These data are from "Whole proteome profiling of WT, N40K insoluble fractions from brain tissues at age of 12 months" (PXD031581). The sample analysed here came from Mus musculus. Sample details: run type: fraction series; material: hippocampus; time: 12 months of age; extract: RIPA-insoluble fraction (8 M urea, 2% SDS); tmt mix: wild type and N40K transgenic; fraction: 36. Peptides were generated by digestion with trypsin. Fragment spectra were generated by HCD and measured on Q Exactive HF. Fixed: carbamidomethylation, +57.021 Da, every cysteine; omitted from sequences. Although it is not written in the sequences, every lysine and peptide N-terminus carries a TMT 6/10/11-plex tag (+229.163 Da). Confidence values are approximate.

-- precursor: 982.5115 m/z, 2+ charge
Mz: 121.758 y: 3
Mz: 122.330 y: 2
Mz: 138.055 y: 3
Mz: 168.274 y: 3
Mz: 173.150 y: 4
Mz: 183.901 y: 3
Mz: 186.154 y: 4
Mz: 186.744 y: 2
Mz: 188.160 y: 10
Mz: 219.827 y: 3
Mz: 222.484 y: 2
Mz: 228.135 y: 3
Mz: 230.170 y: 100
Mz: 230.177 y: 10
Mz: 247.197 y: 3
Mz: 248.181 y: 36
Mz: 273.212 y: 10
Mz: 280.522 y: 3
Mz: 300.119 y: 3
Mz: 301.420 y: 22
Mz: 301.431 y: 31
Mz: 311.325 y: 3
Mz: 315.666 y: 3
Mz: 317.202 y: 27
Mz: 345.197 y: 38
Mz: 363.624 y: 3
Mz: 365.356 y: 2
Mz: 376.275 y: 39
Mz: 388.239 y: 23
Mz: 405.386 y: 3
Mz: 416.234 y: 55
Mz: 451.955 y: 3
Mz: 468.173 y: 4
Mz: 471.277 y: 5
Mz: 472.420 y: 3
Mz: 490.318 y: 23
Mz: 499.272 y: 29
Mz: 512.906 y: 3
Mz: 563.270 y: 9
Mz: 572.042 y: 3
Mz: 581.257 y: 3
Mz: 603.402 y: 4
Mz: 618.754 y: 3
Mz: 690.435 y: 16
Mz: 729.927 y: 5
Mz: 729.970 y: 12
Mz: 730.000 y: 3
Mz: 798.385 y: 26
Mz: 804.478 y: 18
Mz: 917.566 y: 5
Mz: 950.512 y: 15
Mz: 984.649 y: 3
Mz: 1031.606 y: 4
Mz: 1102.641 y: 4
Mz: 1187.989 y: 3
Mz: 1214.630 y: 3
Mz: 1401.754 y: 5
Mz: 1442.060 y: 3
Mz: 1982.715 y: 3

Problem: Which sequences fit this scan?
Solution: DAM(+15.99)PSDANLNSINK
Confidence: 0.99
Close rivals: none

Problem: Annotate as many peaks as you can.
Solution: 228.135: int NL, 230.170: cleaved tag, 300.119: int PSD, 317.202: a1, 345.197: b1, 376.275: y1, 388.239: a2, 416.234: b2, 490.318: y2, 499.272: b3-CH4SO, 563.270: b3, 603.402: y3, 690.435: y4, 798.385: b6-CH4SO, 804.478: y5, 917.566: y6, 950.512: precursor-CH4SO++, 1031.606: y7, 1102.641: y8, 1401.754: y11

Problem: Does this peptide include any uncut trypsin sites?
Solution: Missed sites: 0.

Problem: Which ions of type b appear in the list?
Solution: b1, b2 and b3.

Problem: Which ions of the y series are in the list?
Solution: y1, y2, y3, y4, y5, y6, y7, y8 and y11.